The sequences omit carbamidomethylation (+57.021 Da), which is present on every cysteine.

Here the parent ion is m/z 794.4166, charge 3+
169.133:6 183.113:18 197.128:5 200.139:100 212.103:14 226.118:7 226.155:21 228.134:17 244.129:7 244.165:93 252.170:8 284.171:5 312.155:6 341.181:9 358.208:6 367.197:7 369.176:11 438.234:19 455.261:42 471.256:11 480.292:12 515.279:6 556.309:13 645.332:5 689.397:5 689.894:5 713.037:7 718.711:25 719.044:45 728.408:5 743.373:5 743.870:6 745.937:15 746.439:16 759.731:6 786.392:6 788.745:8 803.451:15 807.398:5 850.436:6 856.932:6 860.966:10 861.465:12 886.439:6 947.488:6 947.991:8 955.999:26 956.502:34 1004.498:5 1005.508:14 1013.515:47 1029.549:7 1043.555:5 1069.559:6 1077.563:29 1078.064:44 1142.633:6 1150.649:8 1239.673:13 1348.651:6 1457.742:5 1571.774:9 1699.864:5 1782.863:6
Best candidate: NIKDW[Trp->Kynurenin]DDLARPGVEVITPNPK, probability 90%
Molecular formula: C105H169N29O34
Mass error: -4.5 ppm
Intensity explained: 76%
Bonds covered: 14 of 20
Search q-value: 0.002
Taxon: Acetivibrio thermocellus
Neutral mass: 2380.228 Da
Fragment assignments: 244.165 = y2 +PK; 358.208 = y3 +N; 455.261 = y4 +P; 556.309 = y5 +T; 1150.649 = y11; 689.397 = y13²⁺ +AR; 745.937 = y14²⁺ +L; 803.451 = y15²⁺ +D; 860.966 = y16²⁺ +D; 955.999 = y17²⁺ +W[Trp->Kynurenin]; 1013.515 = y18²⁺ +D; 1077.563 = y19²⁺ +K; 718.711 = y19³⁺; 228.134 = b2 +NI; 471.256 = b4 +KD; 807.398 = b14²⁺; 856.932 = b15²⁺ +V; 226.155 = y2-H2O; 341.181 = y3-NH3; 438.234 = y4-NH3; 947.488 = y17-NH3²⁺; 200.139 = a2; 788.745 = parent-NH3³⁺; 212.103 = PN internal; 244.129 = KD internal; 689.894 = y13²⁺ M+1; 719.044 = y19³⁺ M+1; 746.439 = y14²⁺ M+1; 861.465 = y16²⁺ M+1; 947.991 = y17-NH3²⁺ M+1; 956.502 = y17²⁺ M+1; 1078.064 = y19²⁺ M+1

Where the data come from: Experimental condition: organism: SEM1b microbial consortium (Ruminiclostridium thermocellum, Coprothermobacter proteolyticus, Methanothermobacter thermautotrophicus and others); material: cells from culture; medium: spruce cellulose medium; time: 13 h. Protease for the digest: trypsin. Mass spectrometer Q Exactive, fragmentation HCD.